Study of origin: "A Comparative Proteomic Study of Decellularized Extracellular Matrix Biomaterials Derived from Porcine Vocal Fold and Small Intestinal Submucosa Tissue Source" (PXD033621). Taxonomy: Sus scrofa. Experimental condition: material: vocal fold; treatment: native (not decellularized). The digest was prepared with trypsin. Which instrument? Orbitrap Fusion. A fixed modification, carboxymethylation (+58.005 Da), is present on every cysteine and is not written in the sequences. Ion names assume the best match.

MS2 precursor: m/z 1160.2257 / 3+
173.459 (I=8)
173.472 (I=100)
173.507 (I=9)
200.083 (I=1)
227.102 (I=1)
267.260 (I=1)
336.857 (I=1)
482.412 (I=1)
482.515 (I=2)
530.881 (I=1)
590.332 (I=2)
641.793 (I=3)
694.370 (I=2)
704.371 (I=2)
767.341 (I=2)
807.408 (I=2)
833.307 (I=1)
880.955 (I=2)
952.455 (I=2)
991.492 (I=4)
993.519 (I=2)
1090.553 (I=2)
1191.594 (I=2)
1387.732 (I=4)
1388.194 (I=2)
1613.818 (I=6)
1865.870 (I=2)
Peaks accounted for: 590.33 [y6], 641.79 [b12²⁺], 694.37 [y13²⁺], 704.37 [y7], 767.34 [b7], 807.41 [y15²⁺], 880.96 [y16²⁺], 991.49 [y9], 1090.55 [y10], 1191.59 [y11], 1387.73 [y13], 1613.82 [y15], 1865.87 [b17]
ID: DVSDHNVALGCLVSSYFPEPVTVTWNSGALSR, 90%
PTMs: only the fixed ones | Molecular formula: C153H232N40O51S | Calculated mass: 3477.6511 Da | Precursor mass error: +1.2 ppm | Cleavages seen: 10 of 31 | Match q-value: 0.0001